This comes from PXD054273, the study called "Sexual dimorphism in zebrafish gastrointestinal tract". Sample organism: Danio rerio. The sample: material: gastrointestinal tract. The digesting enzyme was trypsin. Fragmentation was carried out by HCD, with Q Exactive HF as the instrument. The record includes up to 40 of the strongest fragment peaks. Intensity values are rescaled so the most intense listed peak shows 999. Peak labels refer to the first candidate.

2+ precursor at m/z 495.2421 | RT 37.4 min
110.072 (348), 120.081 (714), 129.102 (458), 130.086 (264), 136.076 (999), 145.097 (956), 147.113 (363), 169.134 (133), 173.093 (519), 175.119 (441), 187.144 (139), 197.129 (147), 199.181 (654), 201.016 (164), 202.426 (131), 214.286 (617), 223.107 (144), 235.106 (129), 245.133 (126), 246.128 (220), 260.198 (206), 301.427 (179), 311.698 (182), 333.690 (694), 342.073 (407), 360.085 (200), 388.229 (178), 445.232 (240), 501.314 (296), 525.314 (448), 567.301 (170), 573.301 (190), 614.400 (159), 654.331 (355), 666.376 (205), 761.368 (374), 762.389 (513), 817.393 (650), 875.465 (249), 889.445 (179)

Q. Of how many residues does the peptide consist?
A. 8 residues in total.

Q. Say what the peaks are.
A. y1 +K = 147.113, y2 +L = 260.198, y4 +C(+57.02)F = 567.301, y5 +S = 654.331, y6 +Y = 817.393, b2 +TA = 173.093, y1-H2O = 129.102, y1-NH3 = 130.086, a2 = 145.097, immonium F = 120.081, immonium Y = 136.076

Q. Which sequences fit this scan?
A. {"TAYSC(+57.02)FLK": "99%"}

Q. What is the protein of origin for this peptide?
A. Cytochrome c oxidase assembly factor 7 (coa7, Q5TYQ3), residues 91 to 98.

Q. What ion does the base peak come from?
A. For m/z 136.076, the assignment is immonium Y: the immonium ion of tyrosine.